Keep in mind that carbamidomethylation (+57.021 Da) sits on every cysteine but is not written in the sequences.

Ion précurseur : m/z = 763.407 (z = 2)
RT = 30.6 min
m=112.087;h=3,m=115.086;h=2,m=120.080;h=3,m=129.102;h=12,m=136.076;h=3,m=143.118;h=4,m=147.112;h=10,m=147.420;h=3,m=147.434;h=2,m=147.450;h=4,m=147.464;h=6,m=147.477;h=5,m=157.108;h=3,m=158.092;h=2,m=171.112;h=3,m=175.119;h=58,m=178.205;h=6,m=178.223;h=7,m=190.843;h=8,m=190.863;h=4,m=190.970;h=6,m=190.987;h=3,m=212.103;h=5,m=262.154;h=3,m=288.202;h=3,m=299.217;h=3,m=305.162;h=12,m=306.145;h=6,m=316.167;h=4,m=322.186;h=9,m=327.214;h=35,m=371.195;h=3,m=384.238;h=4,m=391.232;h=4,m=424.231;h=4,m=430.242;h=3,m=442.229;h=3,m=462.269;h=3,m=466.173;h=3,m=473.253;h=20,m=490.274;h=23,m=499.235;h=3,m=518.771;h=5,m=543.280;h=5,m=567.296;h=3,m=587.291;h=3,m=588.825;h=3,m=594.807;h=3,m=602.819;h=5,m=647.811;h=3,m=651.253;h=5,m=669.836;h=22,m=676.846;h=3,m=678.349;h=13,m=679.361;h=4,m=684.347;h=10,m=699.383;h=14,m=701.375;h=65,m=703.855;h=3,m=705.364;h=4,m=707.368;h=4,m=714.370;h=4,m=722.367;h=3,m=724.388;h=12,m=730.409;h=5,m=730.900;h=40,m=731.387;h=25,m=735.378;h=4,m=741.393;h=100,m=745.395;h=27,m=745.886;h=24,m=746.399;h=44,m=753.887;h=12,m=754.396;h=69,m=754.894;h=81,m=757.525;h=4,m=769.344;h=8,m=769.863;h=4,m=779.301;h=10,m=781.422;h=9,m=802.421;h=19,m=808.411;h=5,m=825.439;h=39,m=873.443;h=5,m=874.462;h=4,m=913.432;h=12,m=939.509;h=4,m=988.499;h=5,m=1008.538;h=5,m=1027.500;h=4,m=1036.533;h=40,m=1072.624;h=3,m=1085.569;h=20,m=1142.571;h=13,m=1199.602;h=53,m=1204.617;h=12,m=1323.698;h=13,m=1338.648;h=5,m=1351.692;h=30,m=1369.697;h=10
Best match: VARGGPWTPNPAFR 99%
Theoretical neutral mass: 1524.7950 Da | Bonds covered: 11 of 13 | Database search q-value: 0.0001 | Observed mass: 1524.799 Da
Annotated peaks:
y1 175.119
y2 322.186
y4 490.274
y6 701.375
y7 802.421
y8 988.499
y9 1085.569
y9++ 543.280
y10 1142.571
y11 1199.602
y12++ 678.349
b2 171.112
b3 327.214
b4 384.238
b7 724.388
b8 825.439
b10 1036.533
b10++ 518.771
b11++ 567.296
b12 1204.617
b12++ 602.819
b13 1351.692
y1-H2O 157.108
y1-NH3 158.092
y2-NH3 305.162
y4-NH3 473.253
y5-NH3 587.291
y6-NH3 684.347
y12-NH3 1338.648
y12-NH3++ 669.836
y13-NH3++ 705.364
b5-NH3 424.231
b7-NH3 707.368
b8-NH3 808.411
a2 143.118
a3 299.217
a10 1008.538
a13 1323.698
precursor-H2O++ 754.396
precursor-NH3++ 754.894
PN internal 212.103
PAF internal 316.167
WTPN internal 499.235
imm. R-NH3 112.087
imm. F 120.080

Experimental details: Experimental condition: run type: standard; material: synthetic tryptic peptide pool. Acquired on Orbitrap Fusion ETD with HCD. No biological sample was used; the peptides were synthesised.